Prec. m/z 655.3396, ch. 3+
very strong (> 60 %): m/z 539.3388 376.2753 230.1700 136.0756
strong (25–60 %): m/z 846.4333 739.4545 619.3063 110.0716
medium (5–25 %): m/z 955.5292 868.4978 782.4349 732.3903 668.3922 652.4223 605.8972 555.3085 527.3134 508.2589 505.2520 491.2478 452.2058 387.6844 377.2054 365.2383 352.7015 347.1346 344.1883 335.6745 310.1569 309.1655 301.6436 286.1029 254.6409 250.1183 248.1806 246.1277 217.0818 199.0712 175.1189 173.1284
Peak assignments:
- y1 +K[TMT6plex], 376.2753
- y2 +Y, 539.3388
- y3 +L, 652.4223
- y4 +S, 739.4545
- y5 +E, 868.4978
- y6 +S, 955.5292
- b1 +[TMT6plex]-M[Oxidation], 377.2054
- b2 +N, 491.2478
- b3 +Q, 619.3063
- b4 +I, 732.3903
- b5 +N, 846.4333
- b3-CH4SO, 555.3085
- b4-CH4SO, 668.3922
- b5-CH4SO, 782.4349
- int. SE-H2O, 199.0712
- int. SE, 217.0818
- Y immonium, 136.0756
- intact tag, 230.1700
Candidate: [TMT6plex]-M[Oxidation]NQINYSESLYK[TMT6plex] (near certain)
Mods: a TMT 6/10/11-plex tag on the N-terminus, oxidation on M1 and a TMT 6/10/11-plex tag on K12
Elemental formula: C81[13C]8H140N18[15N]2O27S
Error: -8.0 ppm
Organism: Equus caballus
Order not shown by the fragments: none

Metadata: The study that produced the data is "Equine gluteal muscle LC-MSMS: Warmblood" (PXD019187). organism=Equus caballus. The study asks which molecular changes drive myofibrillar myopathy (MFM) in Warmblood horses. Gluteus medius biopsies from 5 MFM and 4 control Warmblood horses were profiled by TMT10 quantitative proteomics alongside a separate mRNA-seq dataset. Conditions of this sample: strain: Warmblood; material: gluteus medius muscle; mixed groups: myofibrillar myopathy and control horses in one TMT10 set; extract: RIPA buffer protein extract, tryptic peptides. Protease: trypsin. Which instrument? Q Exactive HF.